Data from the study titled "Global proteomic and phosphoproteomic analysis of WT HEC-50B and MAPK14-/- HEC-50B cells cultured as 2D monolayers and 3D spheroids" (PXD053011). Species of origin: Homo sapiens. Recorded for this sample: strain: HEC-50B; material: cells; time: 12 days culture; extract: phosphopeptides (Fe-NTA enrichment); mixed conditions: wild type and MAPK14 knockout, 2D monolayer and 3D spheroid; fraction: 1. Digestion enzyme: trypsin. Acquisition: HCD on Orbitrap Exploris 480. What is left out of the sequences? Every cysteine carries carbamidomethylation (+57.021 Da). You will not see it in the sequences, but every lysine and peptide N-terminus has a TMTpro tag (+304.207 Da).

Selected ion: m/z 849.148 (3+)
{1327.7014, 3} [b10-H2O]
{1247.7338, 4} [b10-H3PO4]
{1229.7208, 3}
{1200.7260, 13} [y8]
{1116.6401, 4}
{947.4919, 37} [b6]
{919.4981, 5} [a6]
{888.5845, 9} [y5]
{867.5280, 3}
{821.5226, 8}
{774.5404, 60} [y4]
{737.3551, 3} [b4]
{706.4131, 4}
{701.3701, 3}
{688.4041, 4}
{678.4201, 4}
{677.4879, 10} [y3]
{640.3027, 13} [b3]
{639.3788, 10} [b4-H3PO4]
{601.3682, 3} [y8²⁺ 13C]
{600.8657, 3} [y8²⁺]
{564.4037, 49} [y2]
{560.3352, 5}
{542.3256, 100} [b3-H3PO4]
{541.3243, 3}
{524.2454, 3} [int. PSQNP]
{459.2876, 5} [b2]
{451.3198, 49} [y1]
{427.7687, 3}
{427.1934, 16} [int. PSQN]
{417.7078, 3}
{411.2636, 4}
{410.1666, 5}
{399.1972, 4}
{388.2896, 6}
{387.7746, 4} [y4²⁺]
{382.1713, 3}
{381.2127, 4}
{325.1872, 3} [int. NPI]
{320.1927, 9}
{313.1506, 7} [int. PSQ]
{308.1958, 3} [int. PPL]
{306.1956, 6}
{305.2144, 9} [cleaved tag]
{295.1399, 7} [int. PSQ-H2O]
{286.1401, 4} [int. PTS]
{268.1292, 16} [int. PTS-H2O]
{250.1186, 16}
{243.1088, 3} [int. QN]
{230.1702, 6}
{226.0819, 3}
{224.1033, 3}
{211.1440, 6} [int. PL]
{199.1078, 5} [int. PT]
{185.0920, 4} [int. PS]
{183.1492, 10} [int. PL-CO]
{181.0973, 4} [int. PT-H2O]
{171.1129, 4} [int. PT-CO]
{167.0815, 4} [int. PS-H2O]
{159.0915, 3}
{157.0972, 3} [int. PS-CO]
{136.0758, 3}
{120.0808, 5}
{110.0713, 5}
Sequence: PGT[Phospho]PPLPTSLPSQNPILK (prob. 99%)
PTMs: phosphorylation on T3 | Elemental formula: C101[13C]14H192N23[15N]4O34P | Bonds covered: 10 of 17 | Organism: Homo sapiens | Precursor neutral mass: 2544.422 Da | Peptide ends: one end was not made by the enzyme